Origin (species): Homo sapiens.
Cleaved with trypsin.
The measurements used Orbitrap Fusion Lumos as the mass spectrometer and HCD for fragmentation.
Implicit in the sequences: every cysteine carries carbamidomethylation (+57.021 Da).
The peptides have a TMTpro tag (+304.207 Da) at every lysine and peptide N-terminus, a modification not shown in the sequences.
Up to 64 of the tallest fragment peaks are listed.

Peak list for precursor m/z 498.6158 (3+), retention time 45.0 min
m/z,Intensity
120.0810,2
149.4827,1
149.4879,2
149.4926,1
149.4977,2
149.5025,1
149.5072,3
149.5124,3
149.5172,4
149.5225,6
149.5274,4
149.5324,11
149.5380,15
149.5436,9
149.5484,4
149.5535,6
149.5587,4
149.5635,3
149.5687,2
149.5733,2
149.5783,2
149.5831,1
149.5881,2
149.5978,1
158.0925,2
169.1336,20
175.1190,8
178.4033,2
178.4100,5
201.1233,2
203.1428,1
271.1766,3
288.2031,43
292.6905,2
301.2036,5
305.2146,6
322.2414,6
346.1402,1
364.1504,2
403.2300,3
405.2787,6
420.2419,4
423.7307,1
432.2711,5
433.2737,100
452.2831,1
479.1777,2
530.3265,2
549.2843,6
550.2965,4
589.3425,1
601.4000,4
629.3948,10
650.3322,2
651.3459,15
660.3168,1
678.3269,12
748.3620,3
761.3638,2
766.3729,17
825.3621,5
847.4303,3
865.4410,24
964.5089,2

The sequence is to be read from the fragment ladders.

Since the precursor at m/z 498.6158 has charge 3+, its neutral mass is 1492.826 Da.

y ladder as read from the C-terminus, with water plus a proton (19.018) as the base:
y1 175.1190: +156.1012 = R
y2 288.2031: +113.0841 = L/I
y3 403.2300: +115.0269 = D
y4 550.2965: +147.0665 = F
y5 651.3459: +101.0494 = T
y6 766.3729: +115.0270 = D
y7 865.4410: +99.0681 = V
y8 964.5089: +99.0679 = V
Taking the last y ion from MH+ leaves 529.32 = a gap consistent with P + Q, after taking off the terminal +304.21

Start at 1.007 (a proton) and follow the b series from the N-terminus:
b1 433.2737: +432.2664 = Q with the terminal +304.21
b2 530.3265: +97.0528 = P
b3 629.3948: +99.0683 = V

The spectrum is assigned to QPVVDTFDIR, calculated mass 1492.821 Da. The ladders do not distinguish L from I.

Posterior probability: 99%
Peak annotations: 120.0810 Imm-F | 158.0925 y1-NH3 | 175.1190 y1 | 271.1766 y2-NH3 | 288.2031 y2 | 305.2146 intact tag | 346.1402 int(DTF-H2O) | 364.1504 int(DTF) | 403.2300 y3 | 405.2787 a1 | 433.2737 b1 | 479.1777 int(DTFD) | 530.3265 b2 | 550.2965 y4 | 601.4000 a3 | 629.3948 b3 | 651.3459 y5 | 748.3620 y6-H2O | 766.3729 y6 | 847.4303 y7-H2O | 865.4410 y7 | 964.5089 y8